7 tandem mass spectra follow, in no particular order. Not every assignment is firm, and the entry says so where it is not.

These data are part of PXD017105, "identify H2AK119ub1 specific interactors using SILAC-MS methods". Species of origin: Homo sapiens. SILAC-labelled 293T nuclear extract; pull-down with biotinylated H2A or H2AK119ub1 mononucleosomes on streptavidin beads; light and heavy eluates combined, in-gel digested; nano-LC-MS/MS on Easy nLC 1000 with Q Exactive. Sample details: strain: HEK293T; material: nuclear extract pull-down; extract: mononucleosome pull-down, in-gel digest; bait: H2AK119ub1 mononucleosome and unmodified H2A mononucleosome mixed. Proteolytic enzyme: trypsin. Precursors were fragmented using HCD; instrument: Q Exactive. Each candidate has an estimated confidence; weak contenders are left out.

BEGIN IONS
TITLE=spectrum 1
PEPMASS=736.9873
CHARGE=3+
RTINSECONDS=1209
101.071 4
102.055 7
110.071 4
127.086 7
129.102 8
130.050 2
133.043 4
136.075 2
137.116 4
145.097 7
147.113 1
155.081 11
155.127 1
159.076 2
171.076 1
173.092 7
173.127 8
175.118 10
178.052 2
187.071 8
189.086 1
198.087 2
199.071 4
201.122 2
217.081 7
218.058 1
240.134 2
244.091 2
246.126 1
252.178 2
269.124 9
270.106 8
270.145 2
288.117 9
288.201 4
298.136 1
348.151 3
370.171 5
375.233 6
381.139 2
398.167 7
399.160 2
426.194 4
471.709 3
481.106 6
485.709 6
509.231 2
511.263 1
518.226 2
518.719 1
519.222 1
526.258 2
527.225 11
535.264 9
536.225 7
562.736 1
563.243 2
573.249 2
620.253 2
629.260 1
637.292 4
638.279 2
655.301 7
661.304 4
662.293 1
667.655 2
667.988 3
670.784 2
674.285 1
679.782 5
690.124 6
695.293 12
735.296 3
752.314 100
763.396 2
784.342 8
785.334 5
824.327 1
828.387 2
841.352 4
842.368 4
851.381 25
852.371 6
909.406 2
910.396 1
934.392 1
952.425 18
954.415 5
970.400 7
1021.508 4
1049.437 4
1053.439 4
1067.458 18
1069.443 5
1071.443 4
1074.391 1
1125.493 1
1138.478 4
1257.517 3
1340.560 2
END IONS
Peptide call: (+26.02)-AGNEKEEGETADTVGC(+57.02)C(+57.02)SLR, probability 75%
Peak assignments: y1 at 175.118 | y2 at 288.201 | y3 at 375.233 | y4 at 535.264 | y5 at 695.293 | y5++ at 348.151 | y6 at 752.314 | y7 at 851.381 | y7++ at 426.194 | y8 at 952.425 | y9 at 1067.458 | y10 at 1138.478 | b2 at 155.081 | b3 at 269.124 | b4 at 398.167 | b5 at 526.258 | b6 at 655.301 | b7 at 784.342 | b9 at 970.400 | b9++ at 485.709 | b10 at 1071.443 | b10++ at 536.225 | b12 at 1257.517 | b12++ at 629.260 | b13++ at 679.782 | y6-NH3 at 735.296 | y9-H2O at 1049.437 | b4-NH3 at 381.139 | b5-NH3 at 509.231 | b6-H2O at 637.292 | b6-NH3 at 638.279 | b8-NH3 at 824.327 | b10-H2O at 1053.439 | b10-H2O++ at 527.225 | b11-H2O++ at 562.736 | b11-NH3++ at 563.243 | b12-H2O++ at 620.253 | b13-H2O at 1340.560 | b13-H2O++ at 670.784 | a2 at 127.086 | a4 at 370.171 | int TA-CO at 145.097 | int EG-CO at 159.076 | int TA at 173.092 | int TV-CO at 173.127 | int EG at 187.071 | int DT-CO at 189.086 | int DT-H2O at 199.071 | int TV at 201.122 | int DT at 217.081 | int GC(+57.02) at 218.058 | int NE at 244.091 | int GET-H2O at 270.106 | int GET at 288.117 | immonium E at 102.055 | immonium C(cam) at 133.043

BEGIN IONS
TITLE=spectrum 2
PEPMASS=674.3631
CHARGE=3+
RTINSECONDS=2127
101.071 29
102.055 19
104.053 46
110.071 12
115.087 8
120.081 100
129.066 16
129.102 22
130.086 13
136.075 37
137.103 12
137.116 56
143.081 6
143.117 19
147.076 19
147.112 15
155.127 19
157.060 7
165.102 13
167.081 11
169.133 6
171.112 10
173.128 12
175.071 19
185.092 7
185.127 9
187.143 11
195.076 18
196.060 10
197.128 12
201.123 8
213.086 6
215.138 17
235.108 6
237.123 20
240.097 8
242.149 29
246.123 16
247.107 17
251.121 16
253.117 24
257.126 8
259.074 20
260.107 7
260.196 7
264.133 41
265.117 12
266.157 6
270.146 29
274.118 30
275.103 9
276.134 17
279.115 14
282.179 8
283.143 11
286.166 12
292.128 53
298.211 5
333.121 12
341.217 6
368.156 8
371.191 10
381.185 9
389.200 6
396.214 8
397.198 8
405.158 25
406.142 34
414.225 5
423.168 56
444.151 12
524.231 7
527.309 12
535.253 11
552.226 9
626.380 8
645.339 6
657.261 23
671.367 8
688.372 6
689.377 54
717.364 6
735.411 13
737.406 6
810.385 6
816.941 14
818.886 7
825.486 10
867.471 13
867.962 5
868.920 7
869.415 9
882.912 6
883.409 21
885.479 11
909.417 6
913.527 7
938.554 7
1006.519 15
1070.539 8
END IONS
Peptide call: SSLTYFQQQLK(+8.01)PGK(+8.01)EDK(+8.01), probability 90%
Peak assignments: y1 at 155.127 | y6 at 689.377 | y7 at 825.486 | y12++ at 735.411 | y13++ at 816.941 | y14++ at 867.471 | b2 at 175.071 | b4 at 389.200 | y1-H2O at 137.116 | y3-H2O at 381.185 | y6-H2O at 671.367 | b2-H2O at 157.060 | b3-H2O at 270.146 | b4-H2O at 371.191 | a2 at 147.076 | immonium Q at 101.071 | immonium E at 102.055 | immonium F at 120.081 | immonium Y at 136.075

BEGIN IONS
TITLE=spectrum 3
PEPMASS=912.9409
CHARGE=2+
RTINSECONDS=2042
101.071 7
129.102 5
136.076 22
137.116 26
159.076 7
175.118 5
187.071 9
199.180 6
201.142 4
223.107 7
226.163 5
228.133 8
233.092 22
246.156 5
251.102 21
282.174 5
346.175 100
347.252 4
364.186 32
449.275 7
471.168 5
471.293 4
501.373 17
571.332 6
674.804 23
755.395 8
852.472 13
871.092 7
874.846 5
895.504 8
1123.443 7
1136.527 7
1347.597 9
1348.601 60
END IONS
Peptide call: YSLIPDEEEEK(+8.01)EEAK(+8.01), probability 85%
Peak assignments: y2 at 226.163 | y9 at 1136.527 | y11 at 1348.601 | y11++ at 674.804 | b2 at 251.102 | b3 at 364.186 | y1-H2O at 137.116 | b2-H2O at 233.092 | b3-H2O at 346.175 | a2 at 223.107 | int PDEE at 471.168 | immonium Y at 136.076

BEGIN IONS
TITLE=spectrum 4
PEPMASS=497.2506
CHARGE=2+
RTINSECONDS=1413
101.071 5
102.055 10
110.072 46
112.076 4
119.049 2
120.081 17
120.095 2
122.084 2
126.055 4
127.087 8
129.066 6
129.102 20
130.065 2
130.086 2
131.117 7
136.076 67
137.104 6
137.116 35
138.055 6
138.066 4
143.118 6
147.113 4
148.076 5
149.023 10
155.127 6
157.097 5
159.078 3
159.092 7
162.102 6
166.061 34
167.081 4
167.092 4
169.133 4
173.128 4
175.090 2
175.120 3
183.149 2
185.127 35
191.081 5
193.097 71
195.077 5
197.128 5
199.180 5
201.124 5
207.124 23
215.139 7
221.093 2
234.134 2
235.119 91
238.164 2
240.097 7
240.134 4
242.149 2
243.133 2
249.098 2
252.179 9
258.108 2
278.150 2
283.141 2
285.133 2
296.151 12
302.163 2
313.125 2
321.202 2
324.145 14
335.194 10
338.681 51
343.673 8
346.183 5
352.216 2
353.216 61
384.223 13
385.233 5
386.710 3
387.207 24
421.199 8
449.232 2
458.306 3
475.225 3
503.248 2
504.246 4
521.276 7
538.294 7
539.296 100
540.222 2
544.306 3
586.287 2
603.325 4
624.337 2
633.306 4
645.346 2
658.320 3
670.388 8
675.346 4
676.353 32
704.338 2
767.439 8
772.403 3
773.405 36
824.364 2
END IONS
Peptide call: GYPHWPAR(+10.01), probability 95%
Peak assignments: y1 at 185.127 | y3 at 353.216 | y4 at 539.296 | y5 at 676.353 | y5++ at 338.681 | y6 at 773.405 | y6++ at 387.207 | b2 at 221.093 | a2 at 193.097 | int PH-CO at 207.124 | int PH at 235.119 | int HW-CO at 296.151 | int HW at 324.145 | int PHW at 421.199 | immonium H at 110.072 | immonium Y at 136.076 | immonium W at 159.092

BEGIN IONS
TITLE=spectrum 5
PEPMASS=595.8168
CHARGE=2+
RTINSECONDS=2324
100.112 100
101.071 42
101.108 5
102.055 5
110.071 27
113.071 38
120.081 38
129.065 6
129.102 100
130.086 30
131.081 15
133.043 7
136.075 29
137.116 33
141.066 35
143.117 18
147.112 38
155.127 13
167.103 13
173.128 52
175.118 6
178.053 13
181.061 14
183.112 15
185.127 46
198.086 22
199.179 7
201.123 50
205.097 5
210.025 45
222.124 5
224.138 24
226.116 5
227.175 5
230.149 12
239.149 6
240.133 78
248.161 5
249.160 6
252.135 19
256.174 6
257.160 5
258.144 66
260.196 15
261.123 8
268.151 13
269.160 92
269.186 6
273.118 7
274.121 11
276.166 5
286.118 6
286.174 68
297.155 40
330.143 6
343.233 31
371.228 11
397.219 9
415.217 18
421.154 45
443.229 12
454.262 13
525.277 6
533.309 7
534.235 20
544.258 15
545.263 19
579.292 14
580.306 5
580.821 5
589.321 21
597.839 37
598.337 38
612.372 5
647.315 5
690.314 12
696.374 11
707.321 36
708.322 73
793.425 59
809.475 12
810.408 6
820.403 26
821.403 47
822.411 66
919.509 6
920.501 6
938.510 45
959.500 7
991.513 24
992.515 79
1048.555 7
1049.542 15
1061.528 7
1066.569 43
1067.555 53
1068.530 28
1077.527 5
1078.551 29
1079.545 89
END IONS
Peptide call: ISGLIYEETR(+10.01), probability 99%
Peak assignments: y1 at 185.127 | y2 at 286.174 | y3 at 415.217 | y4 at 544.258 | y5 at 707.321 | y6 at 820.403 | b2 at 201.123 | b3 at 258.144 | b4 at 371.228 | b2-H2O at 183.112 | b3-H2O at 240.133 | a2 at 173.128 | a3 at 230.149 | a4 at 343.233 | immonium E at 102.055 | immonium Y at 136.075

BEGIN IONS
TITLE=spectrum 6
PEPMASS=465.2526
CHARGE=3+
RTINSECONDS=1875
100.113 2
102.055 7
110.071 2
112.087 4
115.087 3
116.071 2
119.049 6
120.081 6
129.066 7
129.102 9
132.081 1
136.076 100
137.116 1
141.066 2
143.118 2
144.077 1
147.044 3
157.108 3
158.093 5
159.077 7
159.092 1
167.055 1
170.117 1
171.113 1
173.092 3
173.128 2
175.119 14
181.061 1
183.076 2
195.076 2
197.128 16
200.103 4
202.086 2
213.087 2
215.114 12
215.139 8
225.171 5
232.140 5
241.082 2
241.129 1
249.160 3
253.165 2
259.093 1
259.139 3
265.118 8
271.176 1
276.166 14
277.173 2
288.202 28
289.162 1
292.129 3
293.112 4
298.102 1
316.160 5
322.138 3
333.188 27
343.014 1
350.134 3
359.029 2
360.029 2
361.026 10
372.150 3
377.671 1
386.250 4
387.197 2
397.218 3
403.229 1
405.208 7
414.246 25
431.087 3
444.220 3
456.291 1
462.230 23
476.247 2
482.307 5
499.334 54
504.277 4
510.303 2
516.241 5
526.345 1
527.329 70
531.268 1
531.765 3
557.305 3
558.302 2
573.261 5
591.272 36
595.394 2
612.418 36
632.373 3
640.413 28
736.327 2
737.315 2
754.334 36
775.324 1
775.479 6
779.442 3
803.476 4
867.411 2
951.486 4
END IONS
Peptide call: RISGLIYEE(+57.02)TR, probability 50% or RISGLIYE(+57.02)ETR, probability 20%
These differ only in where the modification sits.
Peak assignments for the leading candidate: y1 at 175.119 | y2 at 276.166 | y3 at 462.230 | y4 at 591.272 | y5 at 754.334 | y5++ at 377.671 | y6 at 867.411 | b4 at 414.246 | b5 at 527.329 | b6 at 640.413 | b7 at 803.476 | y1-H2O at 157.108 | y1-NH3 at 158.093 | y2-NH3 at 259.139 | y3-H2O at 444.220 | y4-H2O at 573.261 | y5-H2O at 736.327 | y5-NH3 at 737.315 | b2-NH3 at 253.165 | b4-NH3 at 397.218 | b5-NH3 at 510.303 | a4 at 386.250 | a5 at 499.334 | a6 at 612.418 | a7 at 775.479 | int GL-CO at 143.118 | int GL at 171.113 | int YE-CO at 265.118 | int YE at 293.112 | immonium E at 102.055 | immonium R-NH3 at 112.087 | immonium Y at 136.076

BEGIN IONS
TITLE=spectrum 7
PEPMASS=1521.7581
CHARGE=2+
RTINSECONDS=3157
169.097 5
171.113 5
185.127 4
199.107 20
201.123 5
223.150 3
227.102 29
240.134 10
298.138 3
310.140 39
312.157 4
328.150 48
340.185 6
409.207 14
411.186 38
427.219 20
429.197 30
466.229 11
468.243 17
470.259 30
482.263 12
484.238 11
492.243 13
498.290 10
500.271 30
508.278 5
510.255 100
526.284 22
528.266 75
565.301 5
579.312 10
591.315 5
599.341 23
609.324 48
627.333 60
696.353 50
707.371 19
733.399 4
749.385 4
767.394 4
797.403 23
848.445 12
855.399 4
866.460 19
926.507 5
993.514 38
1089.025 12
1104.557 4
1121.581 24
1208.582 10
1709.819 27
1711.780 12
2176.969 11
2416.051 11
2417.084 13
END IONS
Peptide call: TPETVVPAAPELQPSTSTDQPVTPEPTSR(+10.01), probability 90%
Peak assignments: y1 at 185.127 | y4 at 470.259 | y6 at 696.353 | y7 at 797.403 | y9 at 993.514 | y10 at 1121.581 | y16 at 1709.819 | y20++ at 1089.025 | b2 at 199.107 | b3 at 328.150 | b4 at 429.197 | b5 at 528.266 | b6 at 627.333 | b9 at 866.460 | y10-NH3 at 1104.557 | b3-H2O at 310.140 | b4-H2O at 411.186 | b5-H2O at 510.255 | b6-H2O at 609.324 | b9-H2O at 848.445 | a2 at 171.113 | a5 at 500.271 | a6 at 599.341 | int PA at 169.097 | int TV at 201.123 | int PE at 227.102 | int PAA at 240.134 | int APE at 298.138 | int PEL at 340.185 | int PETV at 427.219 | int PAAPE at 466.229 | int PELQ at 468.243 | int PETVV at 526.284 | int PELQP at 565.301 | int PAAPEL at 579.312